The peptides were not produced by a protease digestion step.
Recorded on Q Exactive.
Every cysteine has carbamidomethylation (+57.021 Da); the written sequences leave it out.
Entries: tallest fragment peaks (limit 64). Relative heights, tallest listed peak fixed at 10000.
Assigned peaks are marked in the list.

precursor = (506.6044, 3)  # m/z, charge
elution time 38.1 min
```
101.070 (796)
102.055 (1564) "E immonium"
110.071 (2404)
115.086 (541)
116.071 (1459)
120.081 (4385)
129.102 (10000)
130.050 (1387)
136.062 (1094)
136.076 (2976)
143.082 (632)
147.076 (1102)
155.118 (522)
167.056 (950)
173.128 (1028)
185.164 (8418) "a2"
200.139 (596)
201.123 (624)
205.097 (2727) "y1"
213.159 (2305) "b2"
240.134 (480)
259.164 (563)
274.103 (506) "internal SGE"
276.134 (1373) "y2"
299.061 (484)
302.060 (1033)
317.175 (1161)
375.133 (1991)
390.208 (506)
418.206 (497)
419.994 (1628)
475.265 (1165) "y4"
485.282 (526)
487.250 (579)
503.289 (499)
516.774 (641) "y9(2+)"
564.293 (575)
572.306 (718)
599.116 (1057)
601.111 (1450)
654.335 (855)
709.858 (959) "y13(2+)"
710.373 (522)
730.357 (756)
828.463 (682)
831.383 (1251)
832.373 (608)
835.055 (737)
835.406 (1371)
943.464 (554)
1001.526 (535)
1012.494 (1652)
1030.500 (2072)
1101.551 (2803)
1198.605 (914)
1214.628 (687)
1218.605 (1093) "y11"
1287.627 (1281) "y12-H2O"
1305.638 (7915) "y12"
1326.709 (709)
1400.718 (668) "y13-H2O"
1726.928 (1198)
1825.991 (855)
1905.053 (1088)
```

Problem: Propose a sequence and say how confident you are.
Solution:
1. VLSGEDKSNIKAAW (0.99)

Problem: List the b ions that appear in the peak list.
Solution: b2.

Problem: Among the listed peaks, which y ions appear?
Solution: y1, y2, y4, y9, y11, y12 and y13.

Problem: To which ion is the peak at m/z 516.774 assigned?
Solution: m/z 516.774 is y9(2+): the last 9 residues (DKSNIKAAW), charge 2+.